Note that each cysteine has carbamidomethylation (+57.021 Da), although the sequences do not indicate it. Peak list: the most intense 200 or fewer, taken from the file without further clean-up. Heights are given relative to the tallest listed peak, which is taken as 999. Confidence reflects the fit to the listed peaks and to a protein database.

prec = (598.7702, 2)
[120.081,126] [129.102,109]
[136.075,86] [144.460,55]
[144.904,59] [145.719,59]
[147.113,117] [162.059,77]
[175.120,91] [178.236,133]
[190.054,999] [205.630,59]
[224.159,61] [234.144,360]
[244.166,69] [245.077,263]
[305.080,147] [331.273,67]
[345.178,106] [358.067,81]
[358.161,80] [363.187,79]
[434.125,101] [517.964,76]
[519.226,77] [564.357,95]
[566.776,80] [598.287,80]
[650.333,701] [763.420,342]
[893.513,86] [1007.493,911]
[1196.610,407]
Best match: (+42.01)-M(+15.99)DELSSLESK - 0.99
Modified residues: acetylation on the N-terminus and oxidation on M1
Chemical formula: C48H81N11O22S
Precursor mass error: -1.7 ppm
Intensity explained: 72%
Bond coverage: 7 of 9
Source protein: ubiquitinyl hydrolase 1 (LOC113493448, A0A7E5VG09)
Neutral mass: 1195.526 Da
Fragment assignments:
ion	m/z
y1	147.11
y2	234.14
y3	363.19
y6	650.33
y7	763.42
y9	1007.49
b1	190.05
b2	305.08
b3	434.13
y1-H2O	129.10
y3-H2O	345.18
a1	162.06
parent-CH4SO 2+	566.78
internal-DE	245.08
internal-DEL	358.16

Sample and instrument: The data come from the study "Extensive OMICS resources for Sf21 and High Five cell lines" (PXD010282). Species in the dataset: Spodoptera frugiperda and Trichoplusia ni. The sample: strain: High Five; material: cells; extract: tryptic peptides, high pH reversed-phase prefractionated; method: MaxQuant Andromeda peak list, HCD FTMS. Digestion of the proteins employed trypsin. Charge deconvolution was applied to those fragments whose charge was readable.